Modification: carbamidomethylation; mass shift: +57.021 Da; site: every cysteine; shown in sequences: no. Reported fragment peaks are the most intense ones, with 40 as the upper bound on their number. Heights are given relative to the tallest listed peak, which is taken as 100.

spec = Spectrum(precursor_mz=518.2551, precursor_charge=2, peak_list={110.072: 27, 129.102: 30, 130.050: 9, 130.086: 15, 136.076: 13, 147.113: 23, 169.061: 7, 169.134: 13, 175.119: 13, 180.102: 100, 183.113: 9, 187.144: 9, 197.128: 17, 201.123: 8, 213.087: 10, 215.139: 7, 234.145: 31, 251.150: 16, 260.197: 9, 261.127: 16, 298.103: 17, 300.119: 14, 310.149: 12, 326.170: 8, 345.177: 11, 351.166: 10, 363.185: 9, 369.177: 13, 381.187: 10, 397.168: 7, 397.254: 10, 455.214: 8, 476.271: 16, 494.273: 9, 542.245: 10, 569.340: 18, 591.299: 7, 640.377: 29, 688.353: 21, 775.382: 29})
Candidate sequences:
#1 LM[Oxidation]SPDLESK (confidence 0.99)
Mods: oxidation on M2
Theoretical neutral mass: 1034.4954 Da
Intensity explained: 41%
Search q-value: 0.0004
Protein: Protein unc-45 homolog B (LOC118274680, A0A2H1V0Z9)
Protein positions: 389-397
Taxon: Spodoptera frugiperda
Measured neutral mass: 1034.496 Da
Residues the ladder does not order: L1-M2
Fragment annotation: 147.113 y1 | 234.145 y2 | 363.185 y3 | 476.271 y4 | 591.299 y5 | 688.353 y6 | 775.382 y7 | 261.127 b2 | 129.102 y1-H2O | 130.086 y1-NH3 | 345.177 y3-H2O | 197.128 b2-CH4SO | 300.119 internal SPD | 326.170 internal PDL | 455.214 internal PDLE | 542.245 internal PDLES

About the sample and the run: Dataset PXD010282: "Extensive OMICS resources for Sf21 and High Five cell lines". The study's record names Spodoptera frugiperda and Trichoplusia ni. Conditions of this sample: strain: Sf21; material: cells; extract: tryptic peptides, high pH reversed-phase prefractionated; method: MaxQuant Andromeda peak list, HCD FTMS. The protein sample was treated with trypsin for digestion. Fragments with a clear isotope pattern were recalculated as singly charged ions.